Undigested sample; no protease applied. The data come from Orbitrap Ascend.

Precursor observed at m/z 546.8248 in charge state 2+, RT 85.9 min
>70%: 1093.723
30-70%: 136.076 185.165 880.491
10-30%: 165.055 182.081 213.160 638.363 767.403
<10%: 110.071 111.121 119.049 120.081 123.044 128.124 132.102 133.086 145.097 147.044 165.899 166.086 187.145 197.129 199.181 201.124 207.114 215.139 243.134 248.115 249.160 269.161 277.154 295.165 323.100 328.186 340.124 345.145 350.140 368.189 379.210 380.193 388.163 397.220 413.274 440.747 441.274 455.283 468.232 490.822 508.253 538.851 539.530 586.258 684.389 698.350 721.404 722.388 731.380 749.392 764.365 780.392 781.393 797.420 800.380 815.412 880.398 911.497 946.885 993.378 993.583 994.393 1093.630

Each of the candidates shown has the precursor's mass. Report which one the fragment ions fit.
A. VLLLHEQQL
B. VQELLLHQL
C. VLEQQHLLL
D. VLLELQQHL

Answer: D
For the b and y ions, the match counts are 6 for A, 3 for B, 6 for C and 10 for D.

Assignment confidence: confident, 99%
Assigned peaks:
imm. H	110.071
y1	132.102
a2	185.165
b2	213.160
y2	269.161
y3-H2O	379.210
y3-NH3	380.193
y3	397.220
y7++	440.747
b4	455.283
y4-NH3	508.253
y5	638.363
y6-H2O	749.392
y6	767.403
y7	880.491
y8	993.583